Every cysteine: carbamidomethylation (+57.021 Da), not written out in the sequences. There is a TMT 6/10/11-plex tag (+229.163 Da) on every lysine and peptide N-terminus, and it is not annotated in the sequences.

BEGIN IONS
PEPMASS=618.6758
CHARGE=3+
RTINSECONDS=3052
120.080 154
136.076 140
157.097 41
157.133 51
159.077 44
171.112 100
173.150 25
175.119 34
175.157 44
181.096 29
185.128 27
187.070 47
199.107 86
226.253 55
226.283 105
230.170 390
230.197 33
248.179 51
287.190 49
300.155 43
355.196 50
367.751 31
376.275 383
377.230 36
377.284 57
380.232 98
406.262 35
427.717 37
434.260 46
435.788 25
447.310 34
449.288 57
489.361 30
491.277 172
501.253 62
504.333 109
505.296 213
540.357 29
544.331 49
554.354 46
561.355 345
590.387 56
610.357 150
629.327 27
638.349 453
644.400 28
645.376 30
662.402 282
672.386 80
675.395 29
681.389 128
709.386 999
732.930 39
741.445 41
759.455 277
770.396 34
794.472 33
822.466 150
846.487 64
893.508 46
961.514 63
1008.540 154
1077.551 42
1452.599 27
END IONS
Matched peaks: 376.275 [y1], 504.333 [y2], 561.355 [y3], 662.402 [y4], 759.455 [y5], 380.232 [y5++], 846.487 [y6], 961.514 [y7], 287.190 [b1], 434.260 [b2], 491.277 [b3], 638.349 [b4], 709.386 [b5], 822.466 [b6], 893.508 [b7], 1008.540 [b8], 544.331 [y3-NH3], 645.376 [y4-NH3], 741.445 [y5-H2O], 1077.551 [b9-H2O], 406.262 [a2], 610.357 [a4], 681.389 [a5], 794.472 [a6], 157.133 [internal AI-CO], 159.077 [internal TG], 171.112 [internal PT-CO], 181.096 [internal PT-H2O], 185.128 [internal AI], 187.070 [internal AD], 199.107 [internal PT], 300.155 [internal IAD], 120.080 [F immonium], 230.170 [cleaved tag]
Possible peptides:
* GFGFAIADSPTGQK (confidence 99%)
Formula: C79[13C]8H134N18[15N]2O24
Precursor mass error: -1.8 ppm
Bond coverage: 13 of 13
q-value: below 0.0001
Source protein: Membrane-associated guanylate kinase, WW and PDZ domain-containing protein 3 (MAGI3, Q5TCQ9)
Protein positions: 587-600
Protein's organism: Homo sapiens
Residues whose order the peaks leave open: none

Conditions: The sample analysed here came from Homo sapiens. Sample details: strain: SaOS-2; material: osteosarcoma cells; tmt mix: MST4 overexpression and empty vector control, three replicates each. Digested with trypsin. The peptide ions were fragmented by HCD; the mass spectrometer was Orbitrap Fusion.